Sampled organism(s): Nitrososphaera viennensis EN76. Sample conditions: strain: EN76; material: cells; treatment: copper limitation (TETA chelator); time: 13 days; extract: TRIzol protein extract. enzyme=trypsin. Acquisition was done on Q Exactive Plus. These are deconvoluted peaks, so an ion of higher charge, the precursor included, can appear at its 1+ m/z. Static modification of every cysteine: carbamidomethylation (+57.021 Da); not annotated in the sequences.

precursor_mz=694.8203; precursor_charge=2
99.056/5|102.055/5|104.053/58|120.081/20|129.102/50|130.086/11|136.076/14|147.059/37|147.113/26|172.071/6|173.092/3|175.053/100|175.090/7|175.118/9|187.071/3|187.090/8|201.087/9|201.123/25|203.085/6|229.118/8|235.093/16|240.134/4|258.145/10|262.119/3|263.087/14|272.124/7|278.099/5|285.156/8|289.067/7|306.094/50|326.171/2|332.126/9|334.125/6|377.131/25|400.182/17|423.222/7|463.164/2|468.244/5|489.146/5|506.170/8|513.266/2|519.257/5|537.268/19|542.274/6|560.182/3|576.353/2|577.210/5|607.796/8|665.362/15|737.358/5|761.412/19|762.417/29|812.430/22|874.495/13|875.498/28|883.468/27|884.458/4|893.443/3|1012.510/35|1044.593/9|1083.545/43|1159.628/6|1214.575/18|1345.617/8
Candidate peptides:
* (carb)-MMAEAFKNFEK: 0.75
* something else: 0.25
Observed mass: 1387.626 Da
Peak labels: 102.055 (imm. E), 104.053 (imm. M), 120.081 (imm. F), 129.102 (y1-H2O), 130.086 (y1-NH3), 147.059 (a1), 147.113 (y1), 173.092 (int AE-CO), 175.053 (b1), 175.090 (int MA-CO), 201.087 (int AE), 203.085 (int MA), 258.145 (y2-H2O), 262.119 (int NF), 272.124 (int AEA), 278.099 (a2), 306.094 (b2), 332.126 (int MAE), 377.131 (b3), 423.222 (y3), 506.170 (b4), 519.257 (y4-H2O), 537.268 (y4), 542.274 (y9^2), 577.210 (b5), 607.796 (y10^2), 665.362 (y5), 812.430 (y6), 883.468 (y7), 1012.510 (y8), 1083.545 (y9)